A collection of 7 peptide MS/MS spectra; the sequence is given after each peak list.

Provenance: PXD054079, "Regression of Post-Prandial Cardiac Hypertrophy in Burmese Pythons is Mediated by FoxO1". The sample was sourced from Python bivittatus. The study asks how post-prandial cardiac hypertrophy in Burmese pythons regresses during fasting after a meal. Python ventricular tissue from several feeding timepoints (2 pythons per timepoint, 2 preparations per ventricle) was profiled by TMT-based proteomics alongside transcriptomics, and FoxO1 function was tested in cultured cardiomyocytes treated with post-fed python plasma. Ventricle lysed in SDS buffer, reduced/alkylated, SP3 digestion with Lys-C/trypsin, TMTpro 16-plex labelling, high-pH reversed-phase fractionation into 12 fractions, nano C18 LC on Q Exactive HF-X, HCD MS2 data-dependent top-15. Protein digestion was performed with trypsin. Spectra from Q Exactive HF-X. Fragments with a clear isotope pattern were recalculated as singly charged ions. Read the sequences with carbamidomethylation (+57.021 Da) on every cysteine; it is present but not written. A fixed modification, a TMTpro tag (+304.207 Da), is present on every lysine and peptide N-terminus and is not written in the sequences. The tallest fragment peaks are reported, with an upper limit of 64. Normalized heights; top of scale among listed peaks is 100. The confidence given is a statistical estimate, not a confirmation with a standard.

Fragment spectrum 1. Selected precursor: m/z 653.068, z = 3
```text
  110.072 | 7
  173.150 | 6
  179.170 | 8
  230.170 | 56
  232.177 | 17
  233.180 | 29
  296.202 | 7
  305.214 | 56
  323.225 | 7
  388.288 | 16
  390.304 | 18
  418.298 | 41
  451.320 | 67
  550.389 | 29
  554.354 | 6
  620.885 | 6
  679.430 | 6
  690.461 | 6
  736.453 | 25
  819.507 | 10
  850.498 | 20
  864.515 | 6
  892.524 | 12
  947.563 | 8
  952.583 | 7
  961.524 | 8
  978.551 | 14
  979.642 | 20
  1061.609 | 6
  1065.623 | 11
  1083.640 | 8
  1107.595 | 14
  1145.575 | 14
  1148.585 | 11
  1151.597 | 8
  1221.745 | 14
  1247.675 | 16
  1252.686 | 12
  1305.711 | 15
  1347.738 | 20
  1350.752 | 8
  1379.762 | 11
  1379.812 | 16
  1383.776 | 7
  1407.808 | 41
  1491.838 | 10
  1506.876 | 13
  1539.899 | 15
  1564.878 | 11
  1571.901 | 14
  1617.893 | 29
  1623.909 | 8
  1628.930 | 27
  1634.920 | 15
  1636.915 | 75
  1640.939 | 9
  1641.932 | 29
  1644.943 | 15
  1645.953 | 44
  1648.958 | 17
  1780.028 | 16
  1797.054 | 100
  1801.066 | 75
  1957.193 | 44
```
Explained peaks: 451.320 is y1 +K | 550.389 is y2 +V | 679.430 is y3 +E | 736.453 is y4 +G | 850.498 is y5 +N | 978.551 is y6 +Q | 1107.595 is y7 +E | 1539.899 is y8 +K | 418.298 is b1 +I | 979.642 is b3 +KE | 554.354 is b4(2+) +Q | 1221.745 is b5 +N | 1407.808 is b7 +GE | 1506.876 is b8 +V | 961.524 is y6-17 | 390.304 is a1 | 1379.812 is a7 | 1957.193 is parent | 305.214 is intact tag
Candidates: {"IKEQNGEVK": "99%"}

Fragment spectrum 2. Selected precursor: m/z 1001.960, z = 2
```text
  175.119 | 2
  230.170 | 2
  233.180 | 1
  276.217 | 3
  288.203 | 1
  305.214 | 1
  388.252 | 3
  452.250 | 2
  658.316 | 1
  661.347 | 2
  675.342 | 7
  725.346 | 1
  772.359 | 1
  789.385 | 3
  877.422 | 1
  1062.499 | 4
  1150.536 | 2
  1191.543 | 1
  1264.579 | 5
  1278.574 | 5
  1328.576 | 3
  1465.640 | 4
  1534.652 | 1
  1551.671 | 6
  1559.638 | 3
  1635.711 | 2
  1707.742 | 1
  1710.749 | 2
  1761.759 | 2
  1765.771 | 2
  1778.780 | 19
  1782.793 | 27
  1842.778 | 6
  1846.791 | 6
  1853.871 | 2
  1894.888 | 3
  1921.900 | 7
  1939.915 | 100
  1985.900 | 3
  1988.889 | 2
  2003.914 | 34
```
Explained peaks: 175.119 is y1 +R | 675.342 is y6 | 789.385 is y7 +N | 1062.499 is y9 +CL | 1191.543 is y10 +E | 1278.574 is y11 +S | 1551.671 is y14 +SGE | 452.250 is b1 +M[Oxidation] | 725.346 is b4 +SGE | 1328.576 is b9 | 658.316 is y6-17 | 772.359 is y7-17 | 1534.652 is y14-17 | 661.347 is b4-64 | 877.422 is b6-64 | 1150.536 is b8-64 | 1264.579 is b9-64 | 305.214 is intact tag
Candidates: {"M[Oxidation]SGESECLNPSTQSR": "90%"}

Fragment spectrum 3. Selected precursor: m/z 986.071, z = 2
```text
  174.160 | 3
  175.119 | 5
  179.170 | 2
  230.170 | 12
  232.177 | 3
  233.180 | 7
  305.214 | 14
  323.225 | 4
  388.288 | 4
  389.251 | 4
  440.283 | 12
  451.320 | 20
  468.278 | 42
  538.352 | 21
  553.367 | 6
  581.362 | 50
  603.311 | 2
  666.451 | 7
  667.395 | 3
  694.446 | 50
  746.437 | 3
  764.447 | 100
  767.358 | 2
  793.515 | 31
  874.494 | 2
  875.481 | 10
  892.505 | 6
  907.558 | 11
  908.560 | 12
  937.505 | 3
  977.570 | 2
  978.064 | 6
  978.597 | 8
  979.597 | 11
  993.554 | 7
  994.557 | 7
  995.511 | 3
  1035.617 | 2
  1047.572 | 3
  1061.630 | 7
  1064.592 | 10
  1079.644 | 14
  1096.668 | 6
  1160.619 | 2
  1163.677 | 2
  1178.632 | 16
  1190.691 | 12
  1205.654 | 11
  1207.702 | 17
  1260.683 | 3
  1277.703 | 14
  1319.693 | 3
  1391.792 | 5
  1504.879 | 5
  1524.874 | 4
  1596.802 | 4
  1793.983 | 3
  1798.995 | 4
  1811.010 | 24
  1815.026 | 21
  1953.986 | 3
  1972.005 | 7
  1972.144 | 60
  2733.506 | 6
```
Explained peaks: 451.320 is y1 +K | 538.352 is y2 +S | 667.395 is y3 +E | 764.447 is y4 +P | 892.505 is y5 +Q | 993.554 is y6 +T | 1064.592 is y7 +A | 1178.632 is y8 +N | 1277.703 is y9 +V | 468.278 is b1 +Y | 581.362 is b2 +L | 694.446 is b3 +I | 793.515 is b4 +V | 907.558 is b5 +N | 978.597 is b6 +A | 1079.644 is b7 +T | 1207.702 is b8 +Q | 746.437 is y4-18 | 874.494 is y5-18 | 875.481 is y5-17 | 1047.572 is y7-17 | 1160.619 is y8-18 | 1260.683 is y9-17 | 1061.630 is b7-18 | 440.283 is a1 | 553.367 is a2 | 666.451 is a3 | 977.570 is parent-17(2+) | 305.214 is intact tag | 908.560 is b5 13C | 994.557 is y6 13C
Candidates: {"YLIVNATQPESK": "99%"}

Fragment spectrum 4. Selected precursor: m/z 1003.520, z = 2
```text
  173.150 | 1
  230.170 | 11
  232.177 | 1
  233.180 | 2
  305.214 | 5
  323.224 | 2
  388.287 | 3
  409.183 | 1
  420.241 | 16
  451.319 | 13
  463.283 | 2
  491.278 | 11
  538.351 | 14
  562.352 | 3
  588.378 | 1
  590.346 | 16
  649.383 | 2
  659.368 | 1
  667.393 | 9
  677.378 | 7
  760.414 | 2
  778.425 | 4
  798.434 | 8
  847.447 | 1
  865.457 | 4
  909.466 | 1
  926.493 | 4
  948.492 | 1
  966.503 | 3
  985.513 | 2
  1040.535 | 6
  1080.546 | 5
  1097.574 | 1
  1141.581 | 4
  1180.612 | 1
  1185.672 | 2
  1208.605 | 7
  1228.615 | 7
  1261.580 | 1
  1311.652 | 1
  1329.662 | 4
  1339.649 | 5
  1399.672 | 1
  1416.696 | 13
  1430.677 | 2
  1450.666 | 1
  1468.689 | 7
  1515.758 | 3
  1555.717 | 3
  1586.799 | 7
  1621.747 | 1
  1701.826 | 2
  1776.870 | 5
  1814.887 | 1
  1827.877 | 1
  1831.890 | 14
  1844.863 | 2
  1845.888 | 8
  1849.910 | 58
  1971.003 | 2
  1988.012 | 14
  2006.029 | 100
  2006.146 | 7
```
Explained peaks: 451.319 is y1 +K | 538.351 is y2 +S | 667.393 is y3 +E | 798.434 is y4 +M | 926.493 is y5 +Q | 1040.535 is y6 +N | 1141.581 is y7 +T | 1228.615 is y8 +S | 1329.662 is y9 +T | 1416.696 is y10 +S | 1515.758 is y11 +V | 1586.799 is y12 +A | 420.241 is b1 +D | 491.278 is b2 +A | 590.346 is b3 +V | 677.378 is b4 +S | 778.425 is b5 +T | 865.457 is b6 +S | 966.503 is b7 +T | 1080.546 is b8 +N | 1208.605 is b9 +Q | 1339.649 is b10 +M | 1468.689 is b11 +E | 1555.717 is b12 +S | 649.383 is y3-18 | 909.466 is y5-17 | 1311.652 is y9-18 | 1399.672 is y10-17 | 659.368 is b4-18 | 760.414 is b5-18 | 847.447 is b6-18 | 948.492 is b7-18 | 1450.666 is b11-18 | 463.283 is a2 | 562.352 is a3 | 1180.612 is a9 | 2006.029 is parent | 305.214 is intact tag
Candidates: {"DAVSTSTNQMESK": "99%"}

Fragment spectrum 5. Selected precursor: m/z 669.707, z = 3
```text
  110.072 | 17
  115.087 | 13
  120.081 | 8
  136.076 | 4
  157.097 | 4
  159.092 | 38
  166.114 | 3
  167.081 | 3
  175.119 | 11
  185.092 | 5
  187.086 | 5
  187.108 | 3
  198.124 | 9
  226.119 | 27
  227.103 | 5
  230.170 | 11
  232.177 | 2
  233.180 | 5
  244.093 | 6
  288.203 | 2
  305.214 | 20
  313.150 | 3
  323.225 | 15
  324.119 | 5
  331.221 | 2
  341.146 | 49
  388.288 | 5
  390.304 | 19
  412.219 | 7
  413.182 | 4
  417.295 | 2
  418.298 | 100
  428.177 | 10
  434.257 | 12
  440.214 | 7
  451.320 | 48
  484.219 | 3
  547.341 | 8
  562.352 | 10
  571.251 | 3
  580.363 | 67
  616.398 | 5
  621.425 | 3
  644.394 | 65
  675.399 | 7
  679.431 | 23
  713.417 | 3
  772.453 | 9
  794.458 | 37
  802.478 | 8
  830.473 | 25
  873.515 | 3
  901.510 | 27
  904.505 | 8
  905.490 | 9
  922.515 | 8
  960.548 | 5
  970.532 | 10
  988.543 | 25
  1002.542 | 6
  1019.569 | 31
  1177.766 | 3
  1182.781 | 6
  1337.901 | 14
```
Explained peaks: 451.320 is y1 +K | 580.363 is y2 +E | 679.431 is y3 +V | 794.458 is y4 +D | 922.515 is y5 +Q | 1019.569 is y6 +P | 418.298 is b1 +L | 644.394 is b3 +PE | 830.473 is b4 +W | 901.510 is b5 +A | 988.543 is b6 +S | 562.352 is y2-18 | 904.505 is y5-18 | 905.490 is y5-17 | 1002.542 is y6-17 | 970.532 is b6-18 | 390.304 is a1 | 616.398 is a3 | 802.478 is a4 | 873.515 is a5 | 960.548 is a6 | 157.097 is int. SP-28 | 167.081 is int. SP-18 | 185.092 is int. SP | 198.124 is int. PQ-28 | 226.119 is int. PQ | 227.103 is int. PE | 244.093 is int. QD | 313.150 is int. SPQ | 341.146 is int. PQD | 413.182 is int. PEW | 428.177 is int. SPQD | 440.214 is int. PQDV | 484.219 is int. PEWA | 571.251 is int. PEWAS | 159.092 is imm(W) | 305.214 is intact tag
Candidates: {"LPEWASPQDVEK": "99%"}

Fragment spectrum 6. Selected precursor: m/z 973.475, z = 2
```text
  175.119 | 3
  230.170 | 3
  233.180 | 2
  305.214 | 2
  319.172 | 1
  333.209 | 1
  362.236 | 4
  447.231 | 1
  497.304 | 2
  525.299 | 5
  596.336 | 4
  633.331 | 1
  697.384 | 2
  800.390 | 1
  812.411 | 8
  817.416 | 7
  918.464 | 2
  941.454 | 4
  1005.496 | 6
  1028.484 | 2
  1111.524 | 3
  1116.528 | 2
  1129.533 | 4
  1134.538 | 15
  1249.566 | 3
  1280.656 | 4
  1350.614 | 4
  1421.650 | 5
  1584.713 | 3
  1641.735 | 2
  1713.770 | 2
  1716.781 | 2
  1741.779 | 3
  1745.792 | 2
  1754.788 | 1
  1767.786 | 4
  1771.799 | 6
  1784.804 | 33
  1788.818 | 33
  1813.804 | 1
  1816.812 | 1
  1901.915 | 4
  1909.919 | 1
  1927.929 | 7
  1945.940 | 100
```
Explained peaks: 175.119 is y1 +R | 319.172 is y3 +GS | 447.231 is y4 +Q | 633.331 is y6 +SV | 817.416 is y8 +PS | 918.464 is y9 +T | 1005.496 is y10 +S | 1134.538 is y11 +E | 1249.566 is y12 +D | 1350.614 is y13 +T | 1421.650 is y14 +A | 1584.713 is y15 +Y | 362.236 is b1 +G | 525.299 is b2 +Y | 596.336 is b3 +A | 697.384 is b4 +T | 812.411 is b5 +D | 941.454 is b6 +E | 1028.484 is b7 +S | 1129.533 is b8 +T | 800.390 is y8-17 | 1116.528 is y11-18 | 1111.524 is b8-18 | 497.304 is a2 | 1945.940 is parent | 305.214 is intact tag
Candidates: {"GYATDESTPSSVQGSR": "99%"}

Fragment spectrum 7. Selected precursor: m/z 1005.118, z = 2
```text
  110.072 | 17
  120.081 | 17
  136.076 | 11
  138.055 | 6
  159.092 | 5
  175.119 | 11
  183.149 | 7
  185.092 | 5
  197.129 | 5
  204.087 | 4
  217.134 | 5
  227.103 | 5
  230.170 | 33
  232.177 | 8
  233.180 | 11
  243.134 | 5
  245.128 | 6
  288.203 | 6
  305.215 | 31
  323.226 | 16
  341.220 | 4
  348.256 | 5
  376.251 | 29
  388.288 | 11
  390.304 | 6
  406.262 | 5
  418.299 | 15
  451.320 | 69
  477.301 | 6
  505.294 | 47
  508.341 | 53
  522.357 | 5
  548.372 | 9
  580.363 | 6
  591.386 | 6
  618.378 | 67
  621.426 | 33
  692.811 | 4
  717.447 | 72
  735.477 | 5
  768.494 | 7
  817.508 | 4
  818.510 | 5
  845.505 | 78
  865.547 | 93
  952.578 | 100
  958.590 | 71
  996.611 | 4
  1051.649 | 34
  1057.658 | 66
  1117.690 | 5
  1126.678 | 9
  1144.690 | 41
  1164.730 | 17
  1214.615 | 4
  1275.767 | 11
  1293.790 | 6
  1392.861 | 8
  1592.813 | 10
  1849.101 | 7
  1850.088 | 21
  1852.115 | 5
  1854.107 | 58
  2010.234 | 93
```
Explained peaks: 451.320 is y1 +K | 508.341 is y2 +G | 621.426 is y3 +L | 768.494 is y4 +F | 865.547 is y5 +P | 952.578 is y6 +S | 1051.649 is y7 +V | 1164.730 is y8 +L | 376.251 is b1 +A | 505.294 is b2 +E | 618.378 is b3 +L | 717.447 is b4 +V | 845.505 is b5 +Q | 958.590 is b6 +L | 1057.658 is b7 +V | 1144.690 is b8 +S | 1275.767 is y9-17 | 1126.678 is b8-18 | 348.256 is a1 | 477.301 is a2 | 817.508 is a5 | 996.611 is parent-17(2+) | 185.092 is int. SP | 217.134 is int. PF-28 | 243.134 is int. EL | 245.128 is int. PF | 341.220 is int. LVQ | 120.081 is imm(F) | 305.215 is intact tag | 818.510 is a5 13C
Candidates: {"AELVQLVSPFLGK": "99%"}